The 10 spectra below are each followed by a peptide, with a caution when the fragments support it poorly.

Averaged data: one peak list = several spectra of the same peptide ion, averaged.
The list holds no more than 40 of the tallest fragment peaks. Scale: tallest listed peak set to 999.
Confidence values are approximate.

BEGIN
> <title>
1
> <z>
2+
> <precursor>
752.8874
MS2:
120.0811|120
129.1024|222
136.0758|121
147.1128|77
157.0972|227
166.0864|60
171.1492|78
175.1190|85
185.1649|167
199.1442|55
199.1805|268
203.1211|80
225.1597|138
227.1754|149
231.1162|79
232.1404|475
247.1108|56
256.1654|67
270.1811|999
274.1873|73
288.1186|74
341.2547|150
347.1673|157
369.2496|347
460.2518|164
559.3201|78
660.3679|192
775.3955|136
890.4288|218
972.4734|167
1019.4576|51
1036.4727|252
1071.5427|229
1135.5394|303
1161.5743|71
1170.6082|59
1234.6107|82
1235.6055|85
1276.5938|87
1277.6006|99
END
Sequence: GVLVVM[+15.9949]N[+0.9840]DTVLDGR - very high, 99%
Intensity explained: 56%
Peak identities:
129.10	a2
157.10	b2
171.15	internal VV-CO
175.12	y1
199.14	internal VV
232.14	y2
247.11	internal VM[+15.9949]
270.18	b3
341.25	a4
347.17	y3
369.25	b4
460.25	y4
559.32	y5
660.37	y6
775.40	y7
890.43	y8
1235.61	y11

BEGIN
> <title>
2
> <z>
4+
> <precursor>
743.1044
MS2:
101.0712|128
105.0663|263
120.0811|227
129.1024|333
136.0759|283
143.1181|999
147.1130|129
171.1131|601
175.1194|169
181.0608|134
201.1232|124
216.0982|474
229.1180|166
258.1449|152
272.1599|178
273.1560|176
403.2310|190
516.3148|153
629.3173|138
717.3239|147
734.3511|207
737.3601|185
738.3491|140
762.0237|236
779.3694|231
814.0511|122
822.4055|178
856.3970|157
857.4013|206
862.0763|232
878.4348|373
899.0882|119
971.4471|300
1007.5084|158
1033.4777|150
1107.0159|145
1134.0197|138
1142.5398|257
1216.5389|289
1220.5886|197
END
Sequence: GLSQGSGVAFDNEKFAYNINNNGHM[+15.9949]LR - high, 90%
Intensity explained: 59%
Peak identities:
101.07	immonium Q
120.08	immonium F
136.08	immonium Y
143.12	a2
171.11	b2
175.12	y1
201.12	internal LS
216.10	internal SQ
258.14	b3
629.32	y5
738.35	y18³⁺
762.02	y19³⁺
814.05	y21³⁺
857.40	y7
862.08	y23³⁺
971.45	y8
1033.48	y17²⁺
1107.02	y18²⁺
1134.02	y19-NH3²⁺
1142.54	y19²⁺
1220.59	y21²⁺

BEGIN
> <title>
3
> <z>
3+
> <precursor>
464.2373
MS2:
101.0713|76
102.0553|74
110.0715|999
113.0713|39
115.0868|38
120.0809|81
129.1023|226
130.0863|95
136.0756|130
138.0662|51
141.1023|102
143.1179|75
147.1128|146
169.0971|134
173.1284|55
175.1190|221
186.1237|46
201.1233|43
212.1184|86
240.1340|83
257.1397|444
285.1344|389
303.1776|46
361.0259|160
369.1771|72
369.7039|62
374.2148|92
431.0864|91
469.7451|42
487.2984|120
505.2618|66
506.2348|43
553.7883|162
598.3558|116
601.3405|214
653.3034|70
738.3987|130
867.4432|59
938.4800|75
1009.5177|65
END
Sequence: HFPAAEHNLAQR - very high, 99%
Intensity explained: 74%
Peak identities:
101.07	immonium Q
102.06	immonium E
110.07	immonium H
120.08	immonium F
141.10	internal PA-CO
169.10	internal PA
175.12	y1
240.13	internal PAA
257.14	a2
285.13	b2
303.18	y2
369.18	internal PAAE
369.70	y6²⁺
374.21	y3
469.75	y8²⁺
487.30	y4
505.26	y9²⁺
506.23	internal PAAEH
553.79	y10²⁺
601.34	y5
653.30	b6
738.40	y6
867.44	y7
938.48	y8
1009.52	y9

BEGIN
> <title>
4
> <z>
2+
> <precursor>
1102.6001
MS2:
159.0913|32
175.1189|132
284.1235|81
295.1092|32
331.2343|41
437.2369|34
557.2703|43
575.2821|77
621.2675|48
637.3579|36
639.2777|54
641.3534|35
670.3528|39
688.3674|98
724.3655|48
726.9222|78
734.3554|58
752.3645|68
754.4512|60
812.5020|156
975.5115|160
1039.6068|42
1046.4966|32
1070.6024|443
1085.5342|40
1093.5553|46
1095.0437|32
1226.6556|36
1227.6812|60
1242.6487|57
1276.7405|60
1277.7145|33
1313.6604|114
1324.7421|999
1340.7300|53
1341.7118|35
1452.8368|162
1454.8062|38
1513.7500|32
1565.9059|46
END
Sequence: GSSLM[+15.9949]FLKPGMQVPVSQLIR - high, 90%
Intensity explained: 69%
Peak identities:
175.12	y1
295.11	internal M[+15.9949]F
575.28	b6-CH4SO
621.27	b6-H2O
639.28	b6
688.37	b7-CH4SO
724.37	a7
726.92	y13²⁺
734.36	b7-H2O
752.36	b7
812.50	y7
1039.61	y9
1070.60	prec-CH4SO²⁺
1227.68	y11
1324.74	y12
1452.84	y13
1565.91	y14

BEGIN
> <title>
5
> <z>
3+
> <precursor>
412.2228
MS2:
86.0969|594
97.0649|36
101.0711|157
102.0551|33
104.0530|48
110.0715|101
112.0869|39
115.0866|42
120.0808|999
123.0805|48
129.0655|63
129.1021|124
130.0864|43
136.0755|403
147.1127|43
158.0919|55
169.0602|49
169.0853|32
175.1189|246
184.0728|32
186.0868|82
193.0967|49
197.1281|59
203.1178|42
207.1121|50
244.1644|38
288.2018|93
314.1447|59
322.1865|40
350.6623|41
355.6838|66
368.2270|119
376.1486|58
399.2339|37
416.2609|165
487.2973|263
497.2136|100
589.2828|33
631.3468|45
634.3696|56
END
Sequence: GQQLSSFAQLR - very high, 99%
Intensity explained: 62%
Peak identities:
86.10	immonium L/I
101.07	immonium Q
112.09	immonium R-NH3
120.08	immonium F
158.09	a2
169.06	b2-NH3
175.12	y1
186.09	b2
288.20	y2
314.14	b3
399.23	y3-NH3
416.26	y3
487.30	y4
634.37	y5

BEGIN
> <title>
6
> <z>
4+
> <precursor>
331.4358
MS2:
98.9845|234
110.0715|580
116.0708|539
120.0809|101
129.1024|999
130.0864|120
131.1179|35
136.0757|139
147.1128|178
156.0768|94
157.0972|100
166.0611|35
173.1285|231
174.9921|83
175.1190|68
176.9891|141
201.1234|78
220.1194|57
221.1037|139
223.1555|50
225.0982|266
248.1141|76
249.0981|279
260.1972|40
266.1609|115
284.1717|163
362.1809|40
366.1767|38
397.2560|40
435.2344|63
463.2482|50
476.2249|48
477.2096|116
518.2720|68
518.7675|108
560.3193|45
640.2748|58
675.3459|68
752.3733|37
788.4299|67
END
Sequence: GVIQHLDYLHK - very high, 99%
Intensity explained: 50%
Peak identities:
110.07	immonium H
129.10	a2
130.09	y1-NH3
136.08	immonium Y
147.11	y1
157.10	b2
266.16	y2-H2O
284.17	y2
366.18	internal HLD
397.26	y3
463.25	y7²⁺
518.27	b5-NH3
518.77	y8-NH3²⁺
560.32	y4
675.35	y5
788.43	y6

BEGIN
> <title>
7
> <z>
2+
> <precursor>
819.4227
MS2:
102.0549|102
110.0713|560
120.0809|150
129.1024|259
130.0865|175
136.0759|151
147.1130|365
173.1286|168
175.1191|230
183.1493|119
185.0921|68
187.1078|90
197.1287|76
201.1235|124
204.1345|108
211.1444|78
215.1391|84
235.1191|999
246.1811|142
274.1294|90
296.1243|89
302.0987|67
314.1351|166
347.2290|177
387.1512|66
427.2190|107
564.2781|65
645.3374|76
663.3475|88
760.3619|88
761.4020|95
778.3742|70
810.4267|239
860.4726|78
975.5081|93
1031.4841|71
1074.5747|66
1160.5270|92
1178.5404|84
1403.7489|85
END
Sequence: HPSEIVN[+0.9840]VGDEITVK - very high, 99%
Intensity explained: 78%
Peak identities:
102.05	immonium E
110.07	immonium H
129.10	y1-H2O
130.09	y1-NH3
147.11	y1
173.13	internal TV-CO
185.09	internal PS
197.13	internal IT-H2O
201.12	internal TV
215.14	internal IT
235.12	b2
246.18	y2
296.12	internal PSE-H2O
302.10	internal GDE
314.14	internal PSE
347.23	y3
387.15	internal N[+0.9840]VGD
427.22	internal PSEI
564.28	b5
645.34	b6-H2O
663.35	b6
760.36	b7-H2O
761.40	y7
778.37	b7
860.47	y8
975.51	y9
1031.48	b10-H2O
1074.57	y10
1160.53	b11-H2O
1178.54	b11

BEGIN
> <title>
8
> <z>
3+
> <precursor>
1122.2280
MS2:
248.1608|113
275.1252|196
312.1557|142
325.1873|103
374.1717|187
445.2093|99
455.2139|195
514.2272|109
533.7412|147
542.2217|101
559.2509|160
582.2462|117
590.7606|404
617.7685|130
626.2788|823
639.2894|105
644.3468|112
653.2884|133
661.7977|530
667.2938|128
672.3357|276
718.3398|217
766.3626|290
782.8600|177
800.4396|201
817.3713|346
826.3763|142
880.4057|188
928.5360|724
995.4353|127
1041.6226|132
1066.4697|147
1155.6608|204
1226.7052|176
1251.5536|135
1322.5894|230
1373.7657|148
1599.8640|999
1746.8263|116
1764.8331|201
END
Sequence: HHQTYVNN[+0.9840]ANAALESLPEFAN[+0.9840]LPVEELITK - moderate, 80%; HHQTYVN[+0.9840]NANAALESLPEFAN[+0.9840]LPVEELITK - very low, 20%
Same sequence; the site is what is uncertain.
Peak identities for the leading candidate:
248.16	y2
275.13	b2
374.17	internal PEF
445.21	internal PEFA
455.21	internal PVEE
533.74	b9²⁺
582.25	b10-NH3²⁺
590.76	b10²⁺
617.77	b11-NH3²⁺
626.28	b11²⁺
653.29	b12-NH3²⁺
661.80	b12²⁺
667.29	b5
718.34	b13²⁺
766.36	b6
782.86	b14²⁺
817.37	b15-H2O²⁺
826.38	b15²⁺
880.41	b7
928.54	y8
995.44	b8
1041.62	y9
1066.47	b9
1251.55	b11
1322.59	b12
1746.83	b16-H2O
1764.83	b16

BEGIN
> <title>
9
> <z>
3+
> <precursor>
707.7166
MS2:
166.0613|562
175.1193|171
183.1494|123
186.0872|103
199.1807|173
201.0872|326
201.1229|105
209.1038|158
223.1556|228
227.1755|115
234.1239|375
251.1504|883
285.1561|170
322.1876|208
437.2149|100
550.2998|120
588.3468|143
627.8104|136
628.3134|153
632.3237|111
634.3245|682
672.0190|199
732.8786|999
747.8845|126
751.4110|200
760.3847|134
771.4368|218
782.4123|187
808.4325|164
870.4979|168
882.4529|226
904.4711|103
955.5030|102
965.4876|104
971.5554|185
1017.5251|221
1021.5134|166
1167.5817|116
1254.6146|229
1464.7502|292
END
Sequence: GQKVTIHGWAYGIHDGLLR - low, 60%
Peak identities:
175.12	y1
186.09	b2
747.88	y13²⁺
904.47	y16²⁺
965.49	b18-NH3²⁺

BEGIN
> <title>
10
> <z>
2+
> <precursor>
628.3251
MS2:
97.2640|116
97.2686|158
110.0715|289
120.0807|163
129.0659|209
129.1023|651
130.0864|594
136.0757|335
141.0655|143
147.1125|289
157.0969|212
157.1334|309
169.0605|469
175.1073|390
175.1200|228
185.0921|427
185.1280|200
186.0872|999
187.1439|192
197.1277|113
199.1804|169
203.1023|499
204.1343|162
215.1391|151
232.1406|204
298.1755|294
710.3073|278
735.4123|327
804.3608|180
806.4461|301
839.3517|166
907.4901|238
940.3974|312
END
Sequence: GQYTAGFAQGKK - high, 90%
Intensity explained: 45%
Peak identities:
120.08	immonium F
129.10	y1-H2O
130.09	y1-NH3
136.08	immonium Y
147.11	y1
169.06	b2-NH3
186.09	b2
735.41	y7
806.45	y8
907.49	y9

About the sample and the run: Organism(s): Escherichia coli. MS2 fragmentation method: HCD.